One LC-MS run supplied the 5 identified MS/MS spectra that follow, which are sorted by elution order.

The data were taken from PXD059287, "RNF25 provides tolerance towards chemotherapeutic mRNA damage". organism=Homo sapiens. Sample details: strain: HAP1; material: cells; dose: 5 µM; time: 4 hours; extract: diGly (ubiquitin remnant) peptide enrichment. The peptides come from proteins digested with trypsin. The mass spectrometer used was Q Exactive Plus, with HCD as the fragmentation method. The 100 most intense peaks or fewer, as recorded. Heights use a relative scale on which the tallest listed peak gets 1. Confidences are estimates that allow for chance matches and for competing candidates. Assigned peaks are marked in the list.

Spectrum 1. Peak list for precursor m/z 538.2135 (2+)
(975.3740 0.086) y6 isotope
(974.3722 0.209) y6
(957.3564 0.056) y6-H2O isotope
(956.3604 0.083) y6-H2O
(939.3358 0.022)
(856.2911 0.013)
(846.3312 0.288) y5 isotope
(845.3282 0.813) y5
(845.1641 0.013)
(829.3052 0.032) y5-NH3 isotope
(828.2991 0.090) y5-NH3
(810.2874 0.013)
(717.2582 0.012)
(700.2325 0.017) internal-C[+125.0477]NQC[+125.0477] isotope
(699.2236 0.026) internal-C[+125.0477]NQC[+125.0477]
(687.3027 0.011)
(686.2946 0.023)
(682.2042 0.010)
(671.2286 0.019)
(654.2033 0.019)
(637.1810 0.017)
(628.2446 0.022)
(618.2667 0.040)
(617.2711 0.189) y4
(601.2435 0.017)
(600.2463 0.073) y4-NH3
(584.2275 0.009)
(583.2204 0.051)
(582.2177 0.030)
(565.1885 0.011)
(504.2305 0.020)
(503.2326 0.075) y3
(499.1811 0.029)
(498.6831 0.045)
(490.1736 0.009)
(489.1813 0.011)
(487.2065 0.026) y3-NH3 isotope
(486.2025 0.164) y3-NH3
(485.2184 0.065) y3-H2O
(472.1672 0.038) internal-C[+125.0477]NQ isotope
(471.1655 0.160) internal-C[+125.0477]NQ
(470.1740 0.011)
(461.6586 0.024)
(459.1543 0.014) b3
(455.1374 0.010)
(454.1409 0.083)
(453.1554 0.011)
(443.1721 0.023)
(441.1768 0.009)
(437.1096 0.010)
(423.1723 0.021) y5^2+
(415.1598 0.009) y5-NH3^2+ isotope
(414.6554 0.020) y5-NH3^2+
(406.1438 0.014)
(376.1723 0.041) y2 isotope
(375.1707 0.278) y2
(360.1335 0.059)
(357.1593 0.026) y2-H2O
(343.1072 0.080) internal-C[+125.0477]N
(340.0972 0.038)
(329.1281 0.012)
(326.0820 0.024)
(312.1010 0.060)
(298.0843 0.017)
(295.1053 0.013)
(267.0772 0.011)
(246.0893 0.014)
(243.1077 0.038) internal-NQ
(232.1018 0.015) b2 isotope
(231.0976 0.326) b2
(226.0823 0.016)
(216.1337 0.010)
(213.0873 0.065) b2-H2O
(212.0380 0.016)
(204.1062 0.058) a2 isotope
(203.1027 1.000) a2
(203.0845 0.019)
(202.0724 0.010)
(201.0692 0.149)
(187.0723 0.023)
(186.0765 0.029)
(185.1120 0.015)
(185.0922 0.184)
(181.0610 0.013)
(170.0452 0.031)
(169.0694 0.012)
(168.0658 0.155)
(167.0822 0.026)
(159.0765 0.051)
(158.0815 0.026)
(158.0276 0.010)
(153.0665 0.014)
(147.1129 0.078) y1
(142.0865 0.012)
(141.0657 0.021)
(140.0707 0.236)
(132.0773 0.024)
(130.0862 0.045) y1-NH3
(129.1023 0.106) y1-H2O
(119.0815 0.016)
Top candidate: TEC[+125.0477]NQC[+125.0477]K
Probability: 90%
Alternatives: nothing close

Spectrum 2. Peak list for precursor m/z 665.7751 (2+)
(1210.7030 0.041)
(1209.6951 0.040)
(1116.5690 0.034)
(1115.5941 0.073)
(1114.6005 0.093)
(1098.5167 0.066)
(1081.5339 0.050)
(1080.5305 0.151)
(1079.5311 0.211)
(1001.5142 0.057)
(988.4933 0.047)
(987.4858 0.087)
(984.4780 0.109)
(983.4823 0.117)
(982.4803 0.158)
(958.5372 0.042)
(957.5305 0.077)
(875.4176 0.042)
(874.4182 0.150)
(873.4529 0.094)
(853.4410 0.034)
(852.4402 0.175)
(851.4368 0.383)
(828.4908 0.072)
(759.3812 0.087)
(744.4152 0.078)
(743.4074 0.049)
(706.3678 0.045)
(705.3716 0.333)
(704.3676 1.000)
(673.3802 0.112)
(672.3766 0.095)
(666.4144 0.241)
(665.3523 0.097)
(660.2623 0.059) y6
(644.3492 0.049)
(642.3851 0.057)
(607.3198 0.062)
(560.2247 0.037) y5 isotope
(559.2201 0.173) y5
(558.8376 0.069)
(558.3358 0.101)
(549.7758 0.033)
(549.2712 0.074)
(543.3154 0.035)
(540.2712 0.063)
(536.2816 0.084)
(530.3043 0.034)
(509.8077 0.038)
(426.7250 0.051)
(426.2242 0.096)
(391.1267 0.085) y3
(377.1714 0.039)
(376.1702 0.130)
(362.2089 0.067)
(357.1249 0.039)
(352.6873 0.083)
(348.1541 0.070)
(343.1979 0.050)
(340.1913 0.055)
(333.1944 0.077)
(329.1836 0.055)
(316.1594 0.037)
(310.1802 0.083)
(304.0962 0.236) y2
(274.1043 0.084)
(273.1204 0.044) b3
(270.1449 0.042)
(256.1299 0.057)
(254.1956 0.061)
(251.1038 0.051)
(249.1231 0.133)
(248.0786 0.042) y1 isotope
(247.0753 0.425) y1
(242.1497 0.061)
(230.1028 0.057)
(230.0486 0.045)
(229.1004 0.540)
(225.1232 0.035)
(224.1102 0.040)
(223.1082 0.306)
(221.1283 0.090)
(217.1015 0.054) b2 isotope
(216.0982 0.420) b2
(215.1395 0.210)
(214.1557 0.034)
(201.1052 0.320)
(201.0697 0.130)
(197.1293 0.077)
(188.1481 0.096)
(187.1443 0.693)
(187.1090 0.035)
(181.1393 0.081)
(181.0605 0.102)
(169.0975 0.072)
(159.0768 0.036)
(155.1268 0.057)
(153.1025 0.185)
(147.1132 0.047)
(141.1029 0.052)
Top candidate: SQGAC[+125.0477]VTPASGC[+125.0477]
Probability: 90%
Alternatives: nothing close

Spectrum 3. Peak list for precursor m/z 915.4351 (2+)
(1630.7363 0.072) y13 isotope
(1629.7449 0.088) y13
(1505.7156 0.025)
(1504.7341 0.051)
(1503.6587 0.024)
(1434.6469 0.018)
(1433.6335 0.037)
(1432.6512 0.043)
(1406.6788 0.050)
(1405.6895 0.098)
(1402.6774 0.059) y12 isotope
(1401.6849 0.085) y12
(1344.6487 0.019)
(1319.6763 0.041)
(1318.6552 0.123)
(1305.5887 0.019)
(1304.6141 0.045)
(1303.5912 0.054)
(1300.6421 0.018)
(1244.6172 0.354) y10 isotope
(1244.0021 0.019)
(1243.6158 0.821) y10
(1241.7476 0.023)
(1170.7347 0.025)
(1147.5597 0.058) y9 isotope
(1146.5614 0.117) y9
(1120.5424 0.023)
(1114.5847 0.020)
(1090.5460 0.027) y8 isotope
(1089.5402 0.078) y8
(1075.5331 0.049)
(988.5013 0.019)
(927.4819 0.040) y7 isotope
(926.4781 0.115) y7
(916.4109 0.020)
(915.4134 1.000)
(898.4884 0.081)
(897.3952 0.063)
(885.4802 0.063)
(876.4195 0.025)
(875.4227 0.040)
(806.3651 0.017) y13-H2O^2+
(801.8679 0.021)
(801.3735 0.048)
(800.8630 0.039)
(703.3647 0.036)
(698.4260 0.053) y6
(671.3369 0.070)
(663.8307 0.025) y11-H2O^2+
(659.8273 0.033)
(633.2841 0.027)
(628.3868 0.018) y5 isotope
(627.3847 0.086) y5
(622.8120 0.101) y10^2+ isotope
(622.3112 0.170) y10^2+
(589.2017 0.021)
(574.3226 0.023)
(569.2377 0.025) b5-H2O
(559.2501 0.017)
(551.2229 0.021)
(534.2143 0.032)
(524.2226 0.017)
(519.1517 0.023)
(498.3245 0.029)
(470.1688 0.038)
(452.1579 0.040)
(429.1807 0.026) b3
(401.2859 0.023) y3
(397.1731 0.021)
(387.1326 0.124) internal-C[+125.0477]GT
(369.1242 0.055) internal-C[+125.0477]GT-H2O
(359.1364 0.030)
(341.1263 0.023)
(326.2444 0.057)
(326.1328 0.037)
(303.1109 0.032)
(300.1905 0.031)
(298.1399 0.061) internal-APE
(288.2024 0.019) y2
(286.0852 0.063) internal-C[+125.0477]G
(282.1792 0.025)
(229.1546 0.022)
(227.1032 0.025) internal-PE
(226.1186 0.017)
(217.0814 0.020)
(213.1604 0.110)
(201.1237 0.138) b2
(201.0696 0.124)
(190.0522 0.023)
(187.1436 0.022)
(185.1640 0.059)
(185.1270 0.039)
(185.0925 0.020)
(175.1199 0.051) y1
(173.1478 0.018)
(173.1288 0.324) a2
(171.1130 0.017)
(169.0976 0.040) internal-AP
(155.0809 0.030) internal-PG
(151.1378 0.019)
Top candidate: TVC[+125.0477]GTPGYC[+125.0477]APEILR
Probability: 90%
Alternatives: nothing close

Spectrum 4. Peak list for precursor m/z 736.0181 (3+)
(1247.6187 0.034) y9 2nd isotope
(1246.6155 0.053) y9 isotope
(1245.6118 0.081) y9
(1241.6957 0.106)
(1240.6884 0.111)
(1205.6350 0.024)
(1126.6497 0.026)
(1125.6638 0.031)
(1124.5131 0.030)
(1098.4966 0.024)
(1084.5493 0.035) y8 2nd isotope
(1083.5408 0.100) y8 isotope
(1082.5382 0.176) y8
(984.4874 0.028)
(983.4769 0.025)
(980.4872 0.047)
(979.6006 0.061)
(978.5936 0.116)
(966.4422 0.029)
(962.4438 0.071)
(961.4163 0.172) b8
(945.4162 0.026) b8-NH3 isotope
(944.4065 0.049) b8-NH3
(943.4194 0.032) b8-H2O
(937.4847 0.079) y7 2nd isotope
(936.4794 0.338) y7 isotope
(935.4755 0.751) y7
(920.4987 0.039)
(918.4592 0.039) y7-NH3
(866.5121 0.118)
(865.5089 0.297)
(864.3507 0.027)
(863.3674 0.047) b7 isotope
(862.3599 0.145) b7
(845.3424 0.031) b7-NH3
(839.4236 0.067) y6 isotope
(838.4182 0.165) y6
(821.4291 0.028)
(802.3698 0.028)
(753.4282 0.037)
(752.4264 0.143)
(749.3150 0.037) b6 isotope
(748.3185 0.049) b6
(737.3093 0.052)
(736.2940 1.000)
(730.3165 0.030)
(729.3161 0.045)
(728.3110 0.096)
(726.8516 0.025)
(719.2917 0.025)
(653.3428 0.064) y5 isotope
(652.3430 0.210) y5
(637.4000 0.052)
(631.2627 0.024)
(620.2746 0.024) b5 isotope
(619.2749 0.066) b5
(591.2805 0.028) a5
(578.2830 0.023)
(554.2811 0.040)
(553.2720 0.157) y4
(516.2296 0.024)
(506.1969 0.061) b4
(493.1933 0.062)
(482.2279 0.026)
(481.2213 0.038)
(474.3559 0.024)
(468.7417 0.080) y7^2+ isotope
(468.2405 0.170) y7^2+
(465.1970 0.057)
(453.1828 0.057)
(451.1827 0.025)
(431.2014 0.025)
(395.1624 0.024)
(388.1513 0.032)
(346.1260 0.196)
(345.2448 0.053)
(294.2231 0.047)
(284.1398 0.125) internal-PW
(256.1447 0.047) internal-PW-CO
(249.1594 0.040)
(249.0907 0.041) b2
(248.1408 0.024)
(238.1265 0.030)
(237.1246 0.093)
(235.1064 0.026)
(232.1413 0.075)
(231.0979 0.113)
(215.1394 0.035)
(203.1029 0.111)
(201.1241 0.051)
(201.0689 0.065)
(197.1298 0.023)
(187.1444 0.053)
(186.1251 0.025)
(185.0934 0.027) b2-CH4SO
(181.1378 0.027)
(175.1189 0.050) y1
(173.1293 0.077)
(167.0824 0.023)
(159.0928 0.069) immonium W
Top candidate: TM[Oxidation]EQLENVYFPWVSQYR
Probability: 99%
Alternatives: nothing close

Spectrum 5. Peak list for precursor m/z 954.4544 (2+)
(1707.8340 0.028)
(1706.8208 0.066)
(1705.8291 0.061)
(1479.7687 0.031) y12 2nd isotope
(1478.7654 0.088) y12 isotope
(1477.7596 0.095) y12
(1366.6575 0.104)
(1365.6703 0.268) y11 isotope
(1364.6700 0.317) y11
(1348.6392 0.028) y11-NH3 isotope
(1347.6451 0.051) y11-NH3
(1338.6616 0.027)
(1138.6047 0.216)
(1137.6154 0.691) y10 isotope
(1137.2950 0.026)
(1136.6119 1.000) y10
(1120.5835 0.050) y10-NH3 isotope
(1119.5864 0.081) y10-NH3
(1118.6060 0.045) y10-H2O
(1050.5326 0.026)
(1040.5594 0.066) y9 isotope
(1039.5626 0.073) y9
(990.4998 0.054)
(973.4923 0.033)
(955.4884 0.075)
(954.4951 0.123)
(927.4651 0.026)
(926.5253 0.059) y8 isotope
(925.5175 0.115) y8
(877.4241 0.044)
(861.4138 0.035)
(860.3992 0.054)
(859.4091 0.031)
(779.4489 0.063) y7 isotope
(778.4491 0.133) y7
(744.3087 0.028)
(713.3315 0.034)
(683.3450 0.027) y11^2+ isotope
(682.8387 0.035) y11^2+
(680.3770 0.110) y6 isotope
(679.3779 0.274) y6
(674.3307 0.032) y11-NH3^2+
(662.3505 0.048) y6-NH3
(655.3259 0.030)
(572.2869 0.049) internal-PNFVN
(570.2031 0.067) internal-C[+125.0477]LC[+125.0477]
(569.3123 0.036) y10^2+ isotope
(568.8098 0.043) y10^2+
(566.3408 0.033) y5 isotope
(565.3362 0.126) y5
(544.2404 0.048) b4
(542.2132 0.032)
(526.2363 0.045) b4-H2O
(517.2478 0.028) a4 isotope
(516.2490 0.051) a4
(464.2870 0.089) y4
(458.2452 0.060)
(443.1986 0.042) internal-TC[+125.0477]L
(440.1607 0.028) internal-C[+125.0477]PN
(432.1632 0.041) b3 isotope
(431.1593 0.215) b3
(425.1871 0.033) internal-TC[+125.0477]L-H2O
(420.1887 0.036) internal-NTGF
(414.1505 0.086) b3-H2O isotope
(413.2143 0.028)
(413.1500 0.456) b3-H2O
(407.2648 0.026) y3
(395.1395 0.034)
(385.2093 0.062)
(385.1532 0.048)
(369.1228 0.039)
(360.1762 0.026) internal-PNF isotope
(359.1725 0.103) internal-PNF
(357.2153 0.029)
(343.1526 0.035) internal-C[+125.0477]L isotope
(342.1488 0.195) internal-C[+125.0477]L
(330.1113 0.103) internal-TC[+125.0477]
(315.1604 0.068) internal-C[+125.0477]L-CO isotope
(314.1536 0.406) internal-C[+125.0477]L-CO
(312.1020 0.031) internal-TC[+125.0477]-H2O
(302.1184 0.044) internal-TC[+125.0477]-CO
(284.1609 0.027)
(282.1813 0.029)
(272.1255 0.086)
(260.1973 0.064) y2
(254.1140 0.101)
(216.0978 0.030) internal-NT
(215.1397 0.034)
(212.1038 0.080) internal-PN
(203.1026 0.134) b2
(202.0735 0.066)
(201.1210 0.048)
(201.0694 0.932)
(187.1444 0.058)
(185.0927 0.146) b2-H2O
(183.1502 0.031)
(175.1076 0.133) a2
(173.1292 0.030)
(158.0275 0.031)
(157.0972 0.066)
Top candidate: TTC[+125.0477]LC[+125.0477]PNFVNTGFIK
Probability: 90%
Alternatives: nothing close